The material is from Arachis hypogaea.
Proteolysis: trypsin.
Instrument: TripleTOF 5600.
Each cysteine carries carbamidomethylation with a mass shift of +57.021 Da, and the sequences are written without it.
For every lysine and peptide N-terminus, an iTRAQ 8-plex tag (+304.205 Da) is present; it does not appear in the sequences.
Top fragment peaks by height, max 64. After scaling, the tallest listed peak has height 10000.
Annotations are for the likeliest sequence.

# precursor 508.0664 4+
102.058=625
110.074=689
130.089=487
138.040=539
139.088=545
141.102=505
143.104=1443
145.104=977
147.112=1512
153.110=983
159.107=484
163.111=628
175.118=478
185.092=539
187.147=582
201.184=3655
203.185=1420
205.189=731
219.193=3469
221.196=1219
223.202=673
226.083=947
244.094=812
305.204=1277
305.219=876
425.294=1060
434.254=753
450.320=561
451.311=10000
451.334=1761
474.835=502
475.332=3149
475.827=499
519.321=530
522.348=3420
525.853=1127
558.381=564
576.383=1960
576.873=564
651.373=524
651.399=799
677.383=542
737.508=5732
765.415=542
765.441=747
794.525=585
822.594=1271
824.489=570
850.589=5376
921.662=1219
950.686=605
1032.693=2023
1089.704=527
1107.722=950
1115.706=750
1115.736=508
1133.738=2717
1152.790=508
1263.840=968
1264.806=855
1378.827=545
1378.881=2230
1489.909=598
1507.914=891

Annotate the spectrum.
451.31 y1+ +K | 522.35 y2+ +A | 651.40 y3+ +E | 765.44 y4+ +N | 737.51 b1+ +K | 850.59 b2+ +I | 475.33 b3++ +V | 525.85 b4++ +T | 576.38 b5++ +T | 1378.88 b7+ +LN | 1507.91 b8+ +E | 1032.69 b4-H2O+ | 1133.74 b5-H2O+ | 1489.91 b8-H2O+ | 822.59 a2+ | 921.66 a3+

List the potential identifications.
KIVTTLNEAK [0.99]

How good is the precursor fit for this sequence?
The expected m/z is 508.0751, making the error -17.0 ppm.

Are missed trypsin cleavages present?
Yes; the enzyme missed 1, after K1.